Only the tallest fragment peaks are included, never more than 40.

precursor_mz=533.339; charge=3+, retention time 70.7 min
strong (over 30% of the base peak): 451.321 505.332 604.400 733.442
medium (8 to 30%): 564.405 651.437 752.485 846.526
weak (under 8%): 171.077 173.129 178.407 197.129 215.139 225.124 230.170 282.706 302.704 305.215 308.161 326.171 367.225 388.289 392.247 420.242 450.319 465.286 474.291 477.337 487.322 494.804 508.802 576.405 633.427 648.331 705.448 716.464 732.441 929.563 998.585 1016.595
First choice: [TMTpro]-SLVELTSLK[TMTpro]
Confidence: very strong, 99%
Alternative assignments: none found
Formula: C60[13C]14H130N12[15N]4O21 | Bonds covered: 8 of 8 | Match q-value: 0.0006 | Taxon: Homo sapiens | Peptide ends: one end was not made by the enzyme
Ion assignments: 733.442: b4, 451.321: y1, 604.400: b3, 505.332: b2, 651.437: y3, 564.405: y2, 752.485: y4, 846.526: b5, 392.247: b1, 1016.595: b7-H2O, 705.448: a4, 215.139: internal LT, 197.129: internal LT-H2O, 576.405: a3, 305.215: whole tag, 929.563: b6-H2O, 487.322: b2-H2O, 477.337: a2, 282.706: y2 2+, 633.427: y3-H2O

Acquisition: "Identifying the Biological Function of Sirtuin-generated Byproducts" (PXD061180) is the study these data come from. Sample from Homo sapiens. Recorded for this sample: strain: HCT116; material: cell lysate; extract: soluble fraction after 48-58 °C heat gradient; multiplexed treatments: water control, O-acetyl-ADP-ribose, ADP-ribose, nicotinamide, NAD, AMP (1 mM each). The peptides come from proteins digested with trypsin. Spectra were acquired by HCD fragmentation; the instrument was Orbitrap Fusion Lumos.